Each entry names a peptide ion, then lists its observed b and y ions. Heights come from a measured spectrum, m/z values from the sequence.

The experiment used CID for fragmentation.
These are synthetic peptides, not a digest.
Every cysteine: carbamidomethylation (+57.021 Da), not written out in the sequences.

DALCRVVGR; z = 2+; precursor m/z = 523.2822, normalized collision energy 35
```
175.119	1 y(1)
232.140	2 y(2)
331.209	2 y(3)
430.277	5 y(4)
465.769	100 y(8)++
616.287	1 b(5)
715.356	2 b(6)
814.424	4 b(7)
871.445	3 b(8)
```

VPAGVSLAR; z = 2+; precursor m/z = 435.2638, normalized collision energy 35
```
197.128	5 b(2)
268.166	3 b(3)
325.187	3 b(4)
359.240	1 y(3)
385.730	100 y(8)++
424.255	5 b(5)
446.272	11 y(4)
545.341	3 y(5)
602.362	10 y(6)
673.399	22 y(7)
770.452	4 y(8)
```

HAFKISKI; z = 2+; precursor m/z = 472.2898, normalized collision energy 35
```
209.103	18 b(2)
242.637	5 b(4)++
260.197	3 y(2)
294.708	2 y(5)++
342.695	3 b(6)++
347.229	4 y(3)
356.172	3 b(3)
368.242	1 y(6)++
403.760	2 y(7)++
406.742	100 b(7)++
460.313	6 y(4)
588.408	5 y(5)
597.351	3 b(5)
684.383	6 b(6)
735.476	20 y(6)
806.513	9 y(7)
812.478	2 b(7)
```